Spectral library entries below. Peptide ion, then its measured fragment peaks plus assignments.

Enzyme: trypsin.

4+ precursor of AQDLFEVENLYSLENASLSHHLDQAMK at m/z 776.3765
120.081 57 imm F
136.075 94 imm Y
183.076 32 b2-NH3
200.102 44 b2
201.123 36 int(SL)
229.118 28 int(DL)
233.164 33 int(LF-CO)
244.092 23 int(QD)
261.159 27 int(LF)
277.118 33 int(FE)
315.129 66 b3
336.103 28
357.176 19 int(QDL)
376.186 26 int(DLF)
428.213 22 b4
477.248 28 y4
490.302 19
491.305 21
505.228 21 int(DLFE)
592.273 18 y5
669.336 17 y12++
676.385 26
704.322 22 b6
726.354 40 y13++
790.876 53 y14++
803.390 19 b7
842.418 29 y7
847.418 43 y15++
890.935 100 y16++
945.550 38
963.958 18 y17-NH3++
972.465 90 y17++
989.583 18
990.586 34
1060.583 22
1066.509 26 y9
1086.027 19 y19++
1104.515 58
1266.624 26 y11
1290.734 19
Confidence: 99%

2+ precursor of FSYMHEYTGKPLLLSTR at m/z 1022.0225
110.072 22 imm H
136.076 25 imm Y
175.119 22 y1
214.516 38
246.155 11
267.109 15 int(HE)
345.224 11
363.198 29 y3
380.160 38 b3-H2O
398.171 14 b3
476.283 14 y4
638.276 33 a5
666.269 37 b5
757.919 62 y13++
767.319 13 a6
772.397 16
795.311 64 b6
799.502 100 y7
823.440 22 y14++
878.440 15
904.971 15 y15++
905.471 19 y15++ isotope
927.595 12 y8
958.373 25 b7
959.526 14
984.618 56 y9
989.994 13
990.979 16
1013.014 21 precursor-H2O++
1059.422 14 b8
1074.549 32
1085.667 70 y10
1173.621 19
1244.541 12 b10
1248.730 95 y11
1333.650 36
1336.660 13
1377.774 75 y12
1514.824 35 y13
1543.788 12
Confidence: 99%

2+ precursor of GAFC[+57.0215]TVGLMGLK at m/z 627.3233
101.071 7 a2
110.071 6
120.081 100 imm F
129.066 5 b2
129.102 20 y1-H2O
130.086 6 y1-NH3
133.043 10 imm C(cam)
136.076 15
143.118 5 int(GL-CO)
147.113 15 y1
159.076 5
159.091 4
165.102 20
171.112 6 int(GL)
173.128 4 int(TV-CO)
183.113 5 int(TV-H2O)
191.117 5
201.123 7 int(TV)
214.417 9
214.430 7
231.113 6
260.197 6 y2
270.180 5 int(VGL)
276.134 11 b3
293.161 4
308.106 10 int(FC[+57.0215])
317.218 18 y3
318.145 4
359.173 5 int(GLMG)
400.738 5 y8-H2O++
448.258 21 y4
480.753 5 y9-H2O++
558.335 4
561.342 7 y5
618.363 43 y6
717.431 36 y7
818.479 51 y8
869.489 5
978.510 31 y9
1125.574 5 y10
Confidence: 99%

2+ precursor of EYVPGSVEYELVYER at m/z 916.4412
110.071 12
136.076 10 imm Y
155.081 12 int(PG)
175.119 18 y1
214.780 11
224.103 9 int(PGS-H2O)
227.174 7
229.118 8 int(VE)
234.144 7
242.113 19 int(PGS)
247.107 11
265.118 66 a2
275.102 15 b2-H2O
293.112 73 b2
313.186 14
323.171 11
341.181 11 int(VPGS)
342.202 19 int(ELV)
444.280 55
467.224 18 y3
470.223 14 int(PGSVE)
566.292 16 y4
575.321 14
679.376 16 y5
711.848 10 y12-H2O++
720.852 69 y12++
746.365 8
746.867 15
803.411 8
808.417 16 y6
971.481 34 y7
1019.556 7
1100.523 43 y8
1191.601 14
1199.589 16 y9
1286.624 15 y10
1343.646 23 y11
1354.666 11
1355.666 24
1440.697 100 y12
Confidence: 99%